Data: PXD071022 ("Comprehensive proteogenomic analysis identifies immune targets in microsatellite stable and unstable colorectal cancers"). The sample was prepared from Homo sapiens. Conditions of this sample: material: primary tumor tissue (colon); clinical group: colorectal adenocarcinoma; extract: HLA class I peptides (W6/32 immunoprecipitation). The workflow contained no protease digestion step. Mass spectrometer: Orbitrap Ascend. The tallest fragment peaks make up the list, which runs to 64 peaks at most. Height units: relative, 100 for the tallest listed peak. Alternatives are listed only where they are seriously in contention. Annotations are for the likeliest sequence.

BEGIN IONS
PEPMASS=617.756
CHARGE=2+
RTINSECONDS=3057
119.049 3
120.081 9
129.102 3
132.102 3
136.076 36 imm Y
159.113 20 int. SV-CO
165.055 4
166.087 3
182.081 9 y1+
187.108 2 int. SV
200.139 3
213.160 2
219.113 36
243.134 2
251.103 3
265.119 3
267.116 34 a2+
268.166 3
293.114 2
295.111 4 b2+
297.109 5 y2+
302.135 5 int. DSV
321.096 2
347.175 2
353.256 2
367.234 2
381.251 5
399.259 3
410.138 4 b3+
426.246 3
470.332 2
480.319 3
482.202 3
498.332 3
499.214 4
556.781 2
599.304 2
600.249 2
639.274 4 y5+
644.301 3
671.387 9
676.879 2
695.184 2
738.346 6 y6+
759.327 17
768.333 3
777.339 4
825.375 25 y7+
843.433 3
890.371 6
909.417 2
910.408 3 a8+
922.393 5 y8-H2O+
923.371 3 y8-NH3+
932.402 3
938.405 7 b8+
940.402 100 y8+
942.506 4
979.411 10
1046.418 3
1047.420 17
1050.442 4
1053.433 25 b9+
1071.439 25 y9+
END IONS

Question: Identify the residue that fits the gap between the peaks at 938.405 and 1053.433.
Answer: Delta = 115.028; match: aspartate (D) (residue mass 115.027).

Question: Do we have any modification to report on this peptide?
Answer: The answer is no.

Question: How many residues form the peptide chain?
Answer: 10 residues in total.

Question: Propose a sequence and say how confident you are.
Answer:
#1 YMDSVRDADY [0.99]